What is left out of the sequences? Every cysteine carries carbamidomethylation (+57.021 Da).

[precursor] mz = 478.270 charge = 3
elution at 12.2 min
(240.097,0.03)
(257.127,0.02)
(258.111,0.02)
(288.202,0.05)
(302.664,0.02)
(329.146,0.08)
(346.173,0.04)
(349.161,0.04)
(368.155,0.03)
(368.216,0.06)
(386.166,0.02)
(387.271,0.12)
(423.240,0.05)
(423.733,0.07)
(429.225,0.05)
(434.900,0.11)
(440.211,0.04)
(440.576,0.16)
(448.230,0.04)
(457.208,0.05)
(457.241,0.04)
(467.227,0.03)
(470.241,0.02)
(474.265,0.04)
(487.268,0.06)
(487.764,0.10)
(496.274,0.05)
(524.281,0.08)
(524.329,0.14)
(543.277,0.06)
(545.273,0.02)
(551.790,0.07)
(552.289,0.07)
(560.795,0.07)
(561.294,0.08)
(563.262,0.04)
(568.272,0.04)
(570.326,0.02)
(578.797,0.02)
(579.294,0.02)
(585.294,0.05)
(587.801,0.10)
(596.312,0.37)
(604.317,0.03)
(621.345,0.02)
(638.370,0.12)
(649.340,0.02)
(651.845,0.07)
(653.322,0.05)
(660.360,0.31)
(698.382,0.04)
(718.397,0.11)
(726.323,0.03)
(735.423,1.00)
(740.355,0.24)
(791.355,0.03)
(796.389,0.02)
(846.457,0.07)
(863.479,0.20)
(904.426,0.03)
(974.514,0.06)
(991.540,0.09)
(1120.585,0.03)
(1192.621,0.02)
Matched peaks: 288.202 y2, 387.271 y3, 524.329 y4, 638.370 y5, 735.423 y6, 368.216 y6++, 863.479 y7, 991.540 y8, 496.274 y8++, 1120.585 y9, 560.795 y9++, 596.312 y10++, 660.360 y11++, 440.576 y11+++, 570.326 b5, 698.382 b6, 621.345 y5-NH3, 718.397 y6-NH3, 846.457 y7-NH3, 423.733 y7-NH3++, 974.514 y8-NH3, 487.764 y8-NH3++, 551.790 y9-H2O++, 552.289 y9-NH3++, 587.801 y10-NH3++, 651.845 y11-NH3++, 329.146 AEQ internal, 349.161 PNH internal, 368.155 EQQ-H2O internal, 386.166 EQQ internal, 448.230 PNHV internal, 457.241 KAEQ internal, 561.294 y9++ 13C
Best hit: IKAEQQPNHVLR, probability 0.99
Intensity explained: 74%
Order taken from the database: L11-R12

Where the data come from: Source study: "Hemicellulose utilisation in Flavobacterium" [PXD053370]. The sample material stems from Flavobacterium sp. F52. Experimental condition: strain: DSM2064 (UW101); material: whole cells; medium: minimal A medium with xyloglucan. Protease: trypsin. Recorded on Orbitrap Fusion.